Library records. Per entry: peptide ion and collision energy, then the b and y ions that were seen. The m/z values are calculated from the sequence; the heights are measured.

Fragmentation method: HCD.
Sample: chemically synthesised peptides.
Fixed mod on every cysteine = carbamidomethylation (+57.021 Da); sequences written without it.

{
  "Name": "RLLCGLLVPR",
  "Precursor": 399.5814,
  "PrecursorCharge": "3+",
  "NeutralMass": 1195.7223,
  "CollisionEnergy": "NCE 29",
  "mz": [175.119, 270.192, 272.172, 300.668, 371.240, 383.277, 484.324, 543.307, 597.408, 600.329, 654.430, 713.413, 814.460, 826.497],
  "h": [21, 9, 51, 2, 43, 20, 100, 7, 9, 94, 15, 33, 2, 8],
  "annotation": ["y1", "b2", "y2", "b5++", "y3", "b3", "y4", "b4", "y5", "b5", "y6", "b6", "y7", "b7"]
}

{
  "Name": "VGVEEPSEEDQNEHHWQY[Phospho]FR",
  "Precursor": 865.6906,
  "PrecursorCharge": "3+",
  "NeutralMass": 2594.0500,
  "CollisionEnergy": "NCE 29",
  "mz": [157.097, 175.119, 256.166, 385.208, 514.251, 577.240, 693.276, 698.783, 762.812, 820.326, 879.355, 884.847, 949.368, 1016.414, 1041.411, 1105.932, 1153.473, 1170.453, 1199.506, 1248.498],
  "h": [9, 1, 10, 9, 7, 1, 2, 1, 3, 5, 6, 3, 2, 7, 100, 8, 6, 11, 1, 5],
  "annotation": ["b2", "y1", "b3", "b4", "b5", "y7++", "y4", "y9++", "y10++", "y11++", "y5", "y12++", "y13++", "y6", "y15++", "y16++", "y7", "y17++", "b11", "y19++"]
}

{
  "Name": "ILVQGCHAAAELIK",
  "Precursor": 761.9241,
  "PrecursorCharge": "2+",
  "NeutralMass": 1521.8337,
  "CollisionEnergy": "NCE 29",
  "mz": [147.113, 227.175, 260.197, 326.244, 373.281, 426.751, 502.324, 511.266, 535.277, 573.361, 575.787, 599.306, 632.329, 644.398, 648.840, 705.382, 715.435, 808.413, 852.494, 879.451, 950.488, 1012.524, 1021.525, 1069.546, 1150.567, 1197.604, 1263.651, 1296.673, 1376.735],
  "h": [45, 100, 25, 17, 16, 2, 8, 3, 10, 9, 22, 29, 2, 17, 90, 42, 22, 3, 21, 15, 13, 14, 14, 69, 55, 36, 34, 31, 12],
  "annotation": ["y1", "b2", "y2", "b3", "y3", "y8++", "y4", "b10++", "y10++", "y5", "b11++", "y11++", "b12++", "y6", "y12++", "y13++", "y7", "b7", "y8", "b8", "b9", "y9", "b10", "y10", "b11", "y11", "b12", "y12", "b13"]
}

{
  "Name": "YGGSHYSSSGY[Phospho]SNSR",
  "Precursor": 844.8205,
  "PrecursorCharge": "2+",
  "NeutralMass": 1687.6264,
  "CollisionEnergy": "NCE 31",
  "mz": [175.119, 262.151, 376.194, 463.226, 502.204, 662.751, 665.268, 706.256, 734.778, 752.300, 763.277, 839.332, 850.309, 926.364, 937.341, 1024.373, 1187.437, 1226.415, 1324.495],
  "h": [8, 7, 3, 8, 45, 48, 40, 13, 20, 14, 45, 4, 24, 8, 40, 100, 67, 3, 4],
  "annotation": ["y1", "y2", "y3", "y4", "b5", "y11++", "b6", "y5", "y13++", "b7", "y6", "b8", "y7", "b9", "y8", "y9", "y10", "b11", "y11"]
}

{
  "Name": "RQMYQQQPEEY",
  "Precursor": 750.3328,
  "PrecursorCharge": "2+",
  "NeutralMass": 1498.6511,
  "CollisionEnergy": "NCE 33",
  "mz": [182.081, 285.167, 311.124, 354.168, 416.207, 418.198, 440.166, 482.227, 530.753, 537.219, 579.271, 665.278, 707.329, 835.388, 963.447, 1189.542, 1318.584],
  "h": [14, 4, 5, 6, 12, 5, 2, 5, 2, 36, 20, 1, 27, 30, 100, 10, 2],
  "annotation": ["y1", "b2", "y2", "b5++", "b3", "b6++", "y3", "b7++", "b8++", "y4", "b4", "y5", "b5", "b6", "b7", "b9", "b10"]
}

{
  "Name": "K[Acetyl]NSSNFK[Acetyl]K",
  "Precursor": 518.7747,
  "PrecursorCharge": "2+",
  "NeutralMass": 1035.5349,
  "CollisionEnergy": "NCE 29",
  "mz": [147.113, 230.114, 285.156, 317.218, 372.188, 464.287, 573.263, 578.330, 665.362, 720.331, 752.394, 866.437],
  "h": [16, 12, 62, 48, 18, 18, 3, 15, 29, 8, 100, 51],
  "annotation": ["y1", "b4++", "b2", "y2", "b3", "y3", "b5", "y4", "y5", "b6", "y6", "y7"]
}

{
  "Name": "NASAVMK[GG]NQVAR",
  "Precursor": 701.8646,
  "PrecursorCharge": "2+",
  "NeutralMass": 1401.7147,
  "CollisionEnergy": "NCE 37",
  "mz": [175.119, 186.087, 246.156, 273.119, 344.156, 345.224, 443.225, 587.326, 829.464, 960.504, 1059.573, 1130.610, 1217.642],
  "h": [20, 39, 14, 10, 8, 11, 7, 43, 46, 100, 56, 48, 38],
  "annotation": ["y1", "b2", "y2", "b3", "b4", "y3", "b5", "y5", "y6", "y7", "y8", "y9", "y10"]
}

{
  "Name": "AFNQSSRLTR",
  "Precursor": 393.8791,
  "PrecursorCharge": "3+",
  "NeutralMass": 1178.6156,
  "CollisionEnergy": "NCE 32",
  "mz": [175.119, 219.113, 276.167, 316.696, 360.212, 389.251, 424.241, 481.262, 554.797, 719.416],
  "h": [38, 6, 6, 4, 10, 7, 18, 100, 29, 1],
  "annotation": ["y1", "b2", "y2", "y5++", "y6++", "y3", "y7++", "y8++", "y9++", "y6"]
}

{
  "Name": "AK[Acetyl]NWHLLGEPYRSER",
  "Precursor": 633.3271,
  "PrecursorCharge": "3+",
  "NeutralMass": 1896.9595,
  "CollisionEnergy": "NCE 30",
  "mz": [175.119, 242.150, 356.193, 391.194, 404.209, 468.730, 497.241, 542.272, 553.783, 610.325, 678.855, 771.894, 792.415, 807.411, 828.916, 862.431, 905.499, 913.968, 1091.563],
  "h": [12, 35, 18, 1, 32, 2, 17, 5, 25, 51, 77, 43, 6, 3, 100, 4, 4, 3, 6],
  "annotation": ["y1", "b2", "b3", "y3", "y6++", "y7++", "y8++", "b4", "y9++", "y10++", "y11++", "y12++", "b6", "y6", "y13++", "b14++", "b7", "y14++", "b9"]
}

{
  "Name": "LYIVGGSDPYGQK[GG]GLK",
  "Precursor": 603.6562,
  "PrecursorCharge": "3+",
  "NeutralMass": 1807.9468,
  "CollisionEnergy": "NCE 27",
  "mz": [147.113, 260.197, 277.155, 317.218, 372.722, 390.239, 454.253, 489.307, 502.780, 546.329, 559.356, 560.293, 603.809, 632.320, 660.831, 687.415, 690.382, 710.365, 744.436, 766.907, 805.409, 848.439, 907.500, 1004.552, 1119.579, 1206.611, 1263.633, 1320.654, 1419.723],
  "h": [7, 2, 100, 10, 1, 31, 1, 5, 63, 1, 7, 8, 12, 12, 84, 4, 1, 75, 24, 49, 4, 7, 8, 40, 5, 2, 2, 12, 2],
  "annotation": ["y1", "y2", "b2", "y3", "y6++", "b3", "y7++", "b4", "y8++", "b5", "y4", "y9++", "y10++", "y11++", "y12++", "y5", "b7", "y13++", "y6", "y14++", "b8", "y15++", "y7", "y8", "y9", "y10", "y11", "y12", "y13"]
}

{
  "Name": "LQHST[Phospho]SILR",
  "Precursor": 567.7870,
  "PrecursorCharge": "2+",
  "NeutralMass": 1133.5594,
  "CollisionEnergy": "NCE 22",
  "mz": [175.119, 242.150, 288.203, 379.209, 401.287, 447.216, 466.241, 488.319, 511.245, 647.255, 669.333, 756.365, 847.371, 893.424, 960.455],
  "h": [13, 25, 7, 13, 2, 100, 3, 10, 9, 4, 3, 12, 4, 43, 8],
  "annotation": ["y1", "b2", "y2", "b3", "y3", "y7++", "b4", "y4", "y8++", "b5", "y5", "y6", "b7", "y7", "b8"]
}

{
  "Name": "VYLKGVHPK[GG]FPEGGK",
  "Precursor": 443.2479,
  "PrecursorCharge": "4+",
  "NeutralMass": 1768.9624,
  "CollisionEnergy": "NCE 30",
  "mz": [131.081, 147.113, 204.134, 244.129, 261.156, 263.139, 376.223, 390.198, 399.237, 428.580, 460.931, 465.589, 487.251, 503.284, 503.945, 555.788, 557.639, 561.340, 568.832, 605.322, 633.833, 634.320, 642.367, 697.881, 754.423, 755.414, 797.467, 876.457, 973.510],
  "h": [1, 19, 16, 22, 69, 30, 3, 25, 4, 3, 3, 7, 100, 8, 4, 6, 15, 4, 9, 5, 34, 31, 14, 39, 6, 3, 21, 3, 16],
  "annotation": ["y3++", "y1", "y2", "y5++", "y3", "b2", "b3", "y4", "b7++", "b10+++", "b11+++", "y12+++", "y5", "y13+++", "b12+++", "y9++", "y14+++", "b5", "b9++", "y10++", "y11++", "y6", "b10++", "y12++", "y13++", "b12++", "b7", "y7", "y8"]
}

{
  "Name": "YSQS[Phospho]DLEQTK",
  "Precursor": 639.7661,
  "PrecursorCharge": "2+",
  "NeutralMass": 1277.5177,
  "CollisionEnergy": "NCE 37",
  "mz": [147.113, 248.160, 376.219, 505.262, 618.346, 733.373, 900.371],
  "h": [89, 100, 50, 75, 60, 55, 27],
  "annotation": ["y1", "y2", "y3", "y4", "y5", "y6", "y7"]
}

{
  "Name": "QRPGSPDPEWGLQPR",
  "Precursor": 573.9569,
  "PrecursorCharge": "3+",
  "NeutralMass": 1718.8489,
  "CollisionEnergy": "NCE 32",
  "mz": [175.119, 272.172, 285.167, 312.167, 369.680, 378.711, 382.220, 400.230, 418.206, 439.241, 491.759, 513.314, 526.273, 570.336, 575.767, 604.278, 623.326, 660.820, 718.352, 738.353, 756.415, 835.406, 885.458, 964.448, 982.510, 1097.537, 1207.549],
  "h": [7, 19, 14, 2, 7, 7, 2, 13, 10, 1, 37, 15, 22, 96, 5, 6, 1, 2, 3, 100, 88, 2, 20, 32, 25, 2, 1],
  "annotation": ["y1", "y2", "b2", "b6++", "b7++", "y6++", "b3", "y3", "b8++", "b4", "y8++", "y4", "b5", "y5", "b10++", "b11++", "b6", "b12++", "y13++", "b7", "y6", "b8", "y7", "b9", "y8", "y9", "b11"]
}